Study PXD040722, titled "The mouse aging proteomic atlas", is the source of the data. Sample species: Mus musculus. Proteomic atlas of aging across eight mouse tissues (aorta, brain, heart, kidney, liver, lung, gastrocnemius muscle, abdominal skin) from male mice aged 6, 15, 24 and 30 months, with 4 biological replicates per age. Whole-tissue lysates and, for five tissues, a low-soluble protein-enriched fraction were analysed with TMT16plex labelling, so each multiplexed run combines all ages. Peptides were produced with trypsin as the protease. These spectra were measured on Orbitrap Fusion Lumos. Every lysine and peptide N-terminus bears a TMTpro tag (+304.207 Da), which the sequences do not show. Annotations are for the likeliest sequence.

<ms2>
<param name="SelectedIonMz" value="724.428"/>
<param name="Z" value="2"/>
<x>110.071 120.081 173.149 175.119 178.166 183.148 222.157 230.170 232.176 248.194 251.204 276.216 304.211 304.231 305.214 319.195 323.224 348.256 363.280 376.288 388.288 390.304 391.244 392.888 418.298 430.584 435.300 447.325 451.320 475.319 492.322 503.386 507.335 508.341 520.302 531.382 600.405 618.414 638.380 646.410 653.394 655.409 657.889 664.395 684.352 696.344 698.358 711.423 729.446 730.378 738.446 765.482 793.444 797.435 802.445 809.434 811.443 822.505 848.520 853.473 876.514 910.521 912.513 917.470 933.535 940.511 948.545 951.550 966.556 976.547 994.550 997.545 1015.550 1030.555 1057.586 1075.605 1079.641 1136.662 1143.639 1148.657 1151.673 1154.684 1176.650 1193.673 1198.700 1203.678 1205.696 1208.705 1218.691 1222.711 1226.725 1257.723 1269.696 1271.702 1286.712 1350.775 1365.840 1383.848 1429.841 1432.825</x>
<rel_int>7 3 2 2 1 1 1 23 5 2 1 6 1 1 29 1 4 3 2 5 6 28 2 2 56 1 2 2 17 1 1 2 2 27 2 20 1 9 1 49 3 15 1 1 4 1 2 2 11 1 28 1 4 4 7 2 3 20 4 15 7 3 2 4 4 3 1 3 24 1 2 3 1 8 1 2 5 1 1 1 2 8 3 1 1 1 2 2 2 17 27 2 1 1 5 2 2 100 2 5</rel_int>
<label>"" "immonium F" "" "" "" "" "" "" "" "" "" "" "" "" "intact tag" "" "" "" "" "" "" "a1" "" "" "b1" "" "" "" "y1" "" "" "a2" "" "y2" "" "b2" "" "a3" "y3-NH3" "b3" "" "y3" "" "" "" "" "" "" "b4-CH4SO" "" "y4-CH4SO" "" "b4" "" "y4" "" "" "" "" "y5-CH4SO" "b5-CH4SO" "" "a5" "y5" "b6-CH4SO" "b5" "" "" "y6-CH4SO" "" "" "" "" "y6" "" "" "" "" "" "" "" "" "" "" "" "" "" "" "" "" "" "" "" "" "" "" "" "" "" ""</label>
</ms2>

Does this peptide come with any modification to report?
Yes. Reportable: oxidation on M4.

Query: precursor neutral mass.
Neutral mass: 1446.841 Da; formula: (m/z − 1.00728) × 2.

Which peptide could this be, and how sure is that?
ILDM[Oxidation]FGK, 0.90; else LLDM[Oxidation]FGK, 0.10
These differ only by I and L, which have the same mass.